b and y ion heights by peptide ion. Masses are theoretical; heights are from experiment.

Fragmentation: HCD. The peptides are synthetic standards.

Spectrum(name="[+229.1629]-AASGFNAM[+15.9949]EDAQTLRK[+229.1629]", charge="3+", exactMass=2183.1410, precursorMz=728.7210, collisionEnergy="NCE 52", peakList=[(301.2073, 100, "b_1"), (516.2979, 83, "b_4"), (376.2757, 74, "y_1"), (372.2444, 56, "b_2"), (459.2765, 44, "b_3"), (663.3663, 30, "b_5"), (777.4092, 26, "b_6"), (473.3058, 16, "y_6++"), (323.2341, 13, "y_3++"), (945.6043, 8, "y_6"), (848.4464, 5, "b_7"), (532.3768, 3, "y_2"), (266.6920, 2, "y_2++"), (373.7579, 2, "y_4++"), (645.4609, 2, "y_3"), (530.8193, 1, "y_7++"), (704.3768, 1, "y_10++"), (746.5086, 1, "y_4"), (874.5671, 1, "y_5"), (1060.6312, 1, "y_7")])

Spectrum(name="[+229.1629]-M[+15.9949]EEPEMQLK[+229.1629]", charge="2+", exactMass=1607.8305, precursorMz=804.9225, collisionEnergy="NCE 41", peakList=[(376.2757, 100, "y_1"), (974.5542, 72, "y_6"), (489.3598, 59, "y_2"), (748.4589, 43, "y_4"), (617.4184, 33, "y_3"), (377.2056, 10, "b_1"), (877.5015, 10, "y_5"), (506.2482, 8, "b_2"), (635.2908, 8, "b_3"), (1103.5968, 8, "y_7"), (1232.6394, 8, "y_8"), (861.3862, 5, "b_5")])

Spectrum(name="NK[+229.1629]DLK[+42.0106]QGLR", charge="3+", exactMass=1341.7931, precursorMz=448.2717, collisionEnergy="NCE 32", peakList=[(473.2831, 100, "y_4"), (643.3886, 95, "y_5"), (587.3350, 89, "b_3"), (472.3081, 46, "b_2"), (345.2245, 44, "y_3"), (175.1190, 34, "y_1"), (700.4191, 21, "b_4"), (871.4996, 17, "y_7"), (756.4727, 16, "y_6"), (294.1712, 14, "b_3++"), (236.6577, 13, "b_2++"), (614.8824, 13, "y_8++"), (322.1979, 11, "y_5++"), (288.2030, 6, "y_2"), (378.7400, 5, "y_6++"), (528.3060, 3, "b_7++"), (870.5247, 3, "b_5")])

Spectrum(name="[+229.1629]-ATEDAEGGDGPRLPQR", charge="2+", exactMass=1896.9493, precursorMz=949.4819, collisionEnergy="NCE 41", peakList=[(646.3245, 100, "b_4"), (301.2073, 50, "b_1"), (1075.4741, 44, "b_9"), (175.1190, 43, "y_1"), (823.4897, 42, "y_7"), (400.2303, 31, "y_3"), (531.2976, 28, "b_3"), (402.2550, 25, "b_2"), (513.3143, 25, "y_4"), (717.3616, 25, "b_5"), (846.4042, 24, "b_6"), (626.8233, 14, "y_12++"), (903.4257, 9, "b_7"), (960.4471, 9, "b_8"), (1132.4956, 8, "b_10"), (693.3284, 6, "b_12++"), (766.4683, 4, "y_6")])

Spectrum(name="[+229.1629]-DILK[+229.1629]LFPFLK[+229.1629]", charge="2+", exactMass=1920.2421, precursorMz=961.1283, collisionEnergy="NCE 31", peakList=[(789.0334, 100, "y_9++"), (733.4810, 93, "y_4"), (1188.7756, 73, "b_6"), (880.5494, 49, "y_5"), (1041.7073, 46, "b_5"), (928.6232, 45, "b_4"), (376.2757, 38, "y_1"), (993.6335, 30, "y_6"), (732.4913, 19, "y_8++"), (345.1971, 16, "b_1"), (489.3598, 16, "y_2"), (571.3653, 16, "b_3"), (773.4941, 16, "b_9++"), (458.2812, 14, "b_2"), (1350.8914, 14, "y_7"), (1545.9808, 14, "b_9"), (594.8915, 13, "b_6++"), (1432.8969, 12, "b_8"), (675.9493, 11, "y_7++"), (716.9520, 11, "b_8++"), (1463.9755, 9, "y_8"), (636.4282, 5, "y_3"), (1577.0594, 5, "y_9"), (521.3572, 4, "b_5++"), (643.4178, 4, "b_7++")])

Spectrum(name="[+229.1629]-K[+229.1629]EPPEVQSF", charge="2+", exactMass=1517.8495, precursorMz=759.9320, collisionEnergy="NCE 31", peakList=[(520.3130, 100, "b_5++"), (633.8765, 90, "b_7++"), (569.8472, 59, "b_6++"), (716.4707, 48, "b_2"), (677.3926, 28, "b_8++"), (803.3934, 23, "y_7"), (587.4281, 19, "b_1"), (1039.6188, 17, "b_5"), (1138.6873, 14, "b_6"), (166.0863, 13, "y_1"), (253.1183, 10, "y_2"), (381.1768, 5, "y_3"), (813.5234, 4, "b_3"), (1266.7458, 4, "b_7"), (455.7917, 3, "b_4++"), (706.3406, 2, "y_6")])

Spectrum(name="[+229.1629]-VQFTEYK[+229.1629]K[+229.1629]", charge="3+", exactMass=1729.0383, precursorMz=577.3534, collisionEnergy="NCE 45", peakList=[(329.2386, 100, "b_1"), (457.2972, 99, "b_2"), (376.2757, 97, "y_1"), (834.4559, 43, "b_5"), (604.3656, 37, "b_3"), (705.4133, 27, "b_4"), (997.5192, 16, "b_6"), (448.8021, 13, "y_3++"), (896.5970, 12, "y_3"), (733.5336, 10, "y_2"), (563.8472, 9, "y_5++"), (637.3815, 9, "y_6++"), (701.4108, 9, "y_7++"), (1273.7556, 7, "y_6"), (1025.6395, 6, "y_4"), (1401.8142, 5, "y_7"), (367.2704, 4, "y_2++"), (513.3234, 4, "y_4++")])

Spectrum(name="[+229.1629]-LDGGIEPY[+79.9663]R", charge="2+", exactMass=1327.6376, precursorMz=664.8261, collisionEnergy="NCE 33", peakList=[(458.2812, 100, "b_2"), (515.2014, 96, "y_3"), (814.4508, 93, "b_6"), (871.3710, 68, "y_7"), (175.1190, 53, "y_1"), (685.4082, 31, "b_5"), (343.2543, 30, "b_1"), (986.3979, 21, "y_8"), (572.3242, 14, "b_4"), (1154.5332, 10, "b_8"), (515.3027, 8, "b_3"), (757.3280, 4, "y_5"), (418.1486, 2, "y_2"), (911.5035, 1, "b_7")])

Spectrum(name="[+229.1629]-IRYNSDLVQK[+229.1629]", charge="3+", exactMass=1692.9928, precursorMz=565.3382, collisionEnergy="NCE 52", peakList=[(489.7639, 100, "b_6++"), (376.2757, 87, "y_1"), (343.2543, 64, "b_1"), (504.3343, 52, "y_2"), (978.5206, 39, "b_6"), (250.1813, 23, "b_2++"), (603.4027, 20, "y_3"), (388.7345, 9, "b_4++"), (499.3554, 9, "b_2"), (432.2505, 8, "b_5++"), (662.4187, 5, "b_3"), (716.4868, 4, "y_4"), (546.3060, 3, "b_7++"), (863.4937, 3, "b_5")])

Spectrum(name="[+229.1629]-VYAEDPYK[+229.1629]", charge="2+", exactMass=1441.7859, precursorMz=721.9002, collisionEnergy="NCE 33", peakList=[(636.3918, 100, "y_3"), (807.4086, 72, "b_5"), (329.2386, 23, "b_1"), (376.2757, 19, "y_1"), (1114.5618, 17, "y_7"), (492.3019, 12, "b_2"), (692.3817, 10, "b_4"), (563.3391, 8, "b_3"), (751.4188, 8, "y_4"), (951.4985, 8, "y_6"), (880.4614, 5, "y_5"), (1067.5247, 4, "b_7"), (539.3391, 3, "y_2")])

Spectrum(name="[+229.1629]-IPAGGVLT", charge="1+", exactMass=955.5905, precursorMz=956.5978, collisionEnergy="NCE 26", peakList=[(614.3508, 100, "y_7"), (343.2543, 59, "b_1"), (837.5396, 42, "b_7"), (724.4555, 34, "b_6"), (511.3441, 9, "b_3"), (625.3871, 8, "b_5"), (568.3656, 6, "b_4"), (440.3070, 2, "b_2"), (233.1496, 1, "y_2"), (446.2609, 1, "y_5")])

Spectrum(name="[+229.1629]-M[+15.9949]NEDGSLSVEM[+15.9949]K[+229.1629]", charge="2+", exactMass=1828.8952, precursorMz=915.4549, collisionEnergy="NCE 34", peakList=[(376.2757, 100, "y_1"), (735.3181, 77, "b_4"), (377.2056, 50, "b_1"), (1095.5917, 49, "y_8"), (523.3112, 48, "y_2"), (838.4542, 38, "y_5"), (652.3537, 36, "y_3"), (620.2911, 20, "b_3"), (879.3716, 16, "b_6"), (751.4221, 15, "y_4"), (951.5382, 14, "y_6"), (491.2485, 12, "b_2"), (992.4556, 12, "b_7"), (1079.4877, 11, "b_8"), (1307.5986, 10, "b_10"), (1210.6187, 9, "y_9"), (670.3343, 8, "y_10++"), (1178.5560, 8, "b_9"), (792.3395, 6, "b_5"), (1038.5703, 6, "y_7"), (1453.7042, 6, "y_11"), (1339.6613, 2, "y_10")])

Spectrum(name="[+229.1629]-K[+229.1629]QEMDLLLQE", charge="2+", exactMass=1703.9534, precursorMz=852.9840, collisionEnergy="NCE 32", peakList=[(658.8860, 100, "b_7++"), (545.8020, 89, "b_5++"), (602.3440, 81, "b_6++"), (715.4281, 36, "b_8++"), (779.4574, 14, "b_9++"), (1090.5967, 11, "b_5"), (1203.6808, 8, "b_6"), (1316.7648, 8, "b_7"), (276.1190, 7, "y_2"), (1429.8489, 4, "b_8"), (389.2031, 3, "y_3"), (587.4281, 3, "b_1"), (975.5698, 1, "b_4")])

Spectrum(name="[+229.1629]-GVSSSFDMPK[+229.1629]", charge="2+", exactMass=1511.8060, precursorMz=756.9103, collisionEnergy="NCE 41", peakList=[(909.4515, 100, "b_7"), (473.3285, 81, "y_2"), (287.1917, 56, "b_1"), (376.2757, 39, "y_1"), (386.2601, 36, "b_2"), (604.3690, 33, "y_3"), (647.3562, 21, "b_5"), (560.3242, 19, "b_4"), (1040.4921, 12, "b_8"), (719.3959, 8, "y_4"), (794.4246, 8, "b_6"), (866.4644, 2, "y_5")])